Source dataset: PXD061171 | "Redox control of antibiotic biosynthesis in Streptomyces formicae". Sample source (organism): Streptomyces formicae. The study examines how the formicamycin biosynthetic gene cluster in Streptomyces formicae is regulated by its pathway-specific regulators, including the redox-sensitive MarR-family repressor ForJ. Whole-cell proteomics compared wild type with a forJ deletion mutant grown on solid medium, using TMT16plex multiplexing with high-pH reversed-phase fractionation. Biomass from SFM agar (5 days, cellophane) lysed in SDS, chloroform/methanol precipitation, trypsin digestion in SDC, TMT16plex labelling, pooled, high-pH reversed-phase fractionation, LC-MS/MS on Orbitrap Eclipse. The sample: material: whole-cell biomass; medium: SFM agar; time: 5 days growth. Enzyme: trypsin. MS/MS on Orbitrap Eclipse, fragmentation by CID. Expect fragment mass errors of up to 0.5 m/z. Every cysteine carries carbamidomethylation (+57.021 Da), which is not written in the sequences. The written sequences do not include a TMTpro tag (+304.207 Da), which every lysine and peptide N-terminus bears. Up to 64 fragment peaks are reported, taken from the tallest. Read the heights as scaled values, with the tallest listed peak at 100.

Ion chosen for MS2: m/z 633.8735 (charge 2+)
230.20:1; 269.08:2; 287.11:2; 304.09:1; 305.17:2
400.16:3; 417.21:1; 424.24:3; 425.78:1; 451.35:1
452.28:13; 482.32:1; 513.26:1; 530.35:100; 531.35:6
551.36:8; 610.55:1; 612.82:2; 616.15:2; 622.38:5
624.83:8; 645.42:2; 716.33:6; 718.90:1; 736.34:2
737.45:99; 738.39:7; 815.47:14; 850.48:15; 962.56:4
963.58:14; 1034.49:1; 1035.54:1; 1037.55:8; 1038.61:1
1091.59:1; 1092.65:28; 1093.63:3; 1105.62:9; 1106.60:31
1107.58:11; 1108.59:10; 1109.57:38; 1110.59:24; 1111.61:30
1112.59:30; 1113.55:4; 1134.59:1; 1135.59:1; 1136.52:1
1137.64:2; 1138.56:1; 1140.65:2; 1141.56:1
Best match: FVADLLER
Conf.: 99%
Mods: only the fixed ones; Monoisotopic mass: 1265.7304 Da; Mass error: +1.6 ppm; Intensity explained: 59%; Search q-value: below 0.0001; From protein: DNA polymerase III subunit gamma/tau (dnaX, A0ABY3WTU4); Taxon: Streptomyces formicae; Precursor neutral mass: 1265.732 Da
Annotated peaks: y2-17 (287.11), y3-17 (400.16), y3 (417.21), a1 (424.24), b1 (452.28), y4 (530.35), y4 M+1 (531.35), b2 (551.36), b3 (622.38), precursor-18(2+) (624.83), y5 (645.42), y6 (716.33), b4 (737.45), b4 M+1 (738.39), y7 (815.47), b5 (850.48), b6 (963.58), b7 (1092.65), b7 M+1 (1093.63)